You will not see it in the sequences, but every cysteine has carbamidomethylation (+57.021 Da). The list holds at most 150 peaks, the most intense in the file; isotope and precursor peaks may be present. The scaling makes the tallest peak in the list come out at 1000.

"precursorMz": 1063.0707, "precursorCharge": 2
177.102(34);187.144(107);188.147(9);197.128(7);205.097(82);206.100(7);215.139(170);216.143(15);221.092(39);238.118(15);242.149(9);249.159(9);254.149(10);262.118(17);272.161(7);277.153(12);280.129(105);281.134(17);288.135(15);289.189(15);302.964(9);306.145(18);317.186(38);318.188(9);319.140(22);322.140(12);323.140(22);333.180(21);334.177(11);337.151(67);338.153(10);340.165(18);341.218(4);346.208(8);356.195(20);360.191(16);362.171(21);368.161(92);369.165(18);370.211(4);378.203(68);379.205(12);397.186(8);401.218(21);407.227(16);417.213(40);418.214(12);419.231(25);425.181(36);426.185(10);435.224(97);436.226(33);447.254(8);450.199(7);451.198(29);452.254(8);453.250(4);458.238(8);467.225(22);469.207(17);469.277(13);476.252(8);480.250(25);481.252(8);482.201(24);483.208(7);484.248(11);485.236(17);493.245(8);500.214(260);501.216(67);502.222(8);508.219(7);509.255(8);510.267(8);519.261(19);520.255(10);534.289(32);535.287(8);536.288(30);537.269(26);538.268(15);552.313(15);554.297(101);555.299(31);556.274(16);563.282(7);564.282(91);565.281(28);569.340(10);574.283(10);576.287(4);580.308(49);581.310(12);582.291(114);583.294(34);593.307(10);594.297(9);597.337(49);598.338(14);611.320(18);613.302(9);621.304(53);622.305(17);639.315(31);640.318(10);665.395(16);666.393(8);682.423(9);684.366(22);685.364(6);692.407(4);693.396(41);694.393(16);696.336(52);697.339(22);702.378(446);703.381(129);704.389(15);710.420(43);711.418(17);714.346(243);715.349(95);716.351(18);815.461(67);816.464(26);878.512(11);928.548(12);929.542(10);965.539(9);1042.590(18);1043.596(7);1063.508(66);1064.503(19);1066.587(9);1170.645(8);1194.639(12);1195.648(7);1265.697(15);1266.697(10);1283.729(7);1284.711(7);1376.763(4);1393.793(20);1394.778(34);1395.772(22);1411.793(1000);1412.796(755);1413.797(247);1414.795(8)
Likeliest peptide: (carb)-WRDGRGALQNIIPASTGAAK
ID confidence: probable, 90%
Mods: carbamylation on the N-terminus | Chemical formula: C91H149N31O28 | Precursor error: +3.8 ppm | Matched intensity: 52% | Bond coverage: 11 of 19 | Protein match: Glyceraldehyde-3-phosphate dehydrogenase (GAPDH, P04406) | Residues: 196-215 | Species: Homo sapiens | Residues whose order the peaks leave open: W1-R5, G6-A7, P13-A14, A18-K20
Assignments: 1411.793 -> y15; 1412.796 -> y15 M+1; 702.378 -> y8; 1413.797 -> y15 M+2; 714.346 -> b5; 703.381 -> y8 M+1; 715.349 -> b5 M+1; 815.461 -> y9; 696.336 -> b5-H2O; 1394.778 -> y15-NH3; 534.289 -> y6; 816.464 -> y9 M+1; 684.366 -> y8-H2O; 697.339 -> b5-H2O M+1; 1395.772 -> y15-NH3 M+1; 1393.793 -> y15-H2O; 356.195 -> LQN internal; 1042.590 -> y11; 716.351 -> b5 M+2; 485.236 -> PASTGA internal; 704.389 -> y8 M+2; 289.189 -> y3; 469.277 -> LQNI internal; 928.548 -> y10; 242.149 -> LQ internal; 447.254 -> y5; 346.208 -> y4; 1170.645 -> y12; 1414.795 -> y15 M+3; 272.161 -> y3-NH3; 1283.729 -> y13; 1043.596 -> y11 M+1; 685.364 -> y8-H2O M+1; 341.218 -> NII internal; 370.211 -> GALQ internal

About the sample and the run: Organism(s): Homo sapiens. The sample: material: high-grade serous ovarian tumour tissue; clinical group: high-grade serous ovarian cancer. Fragmentation = HCD.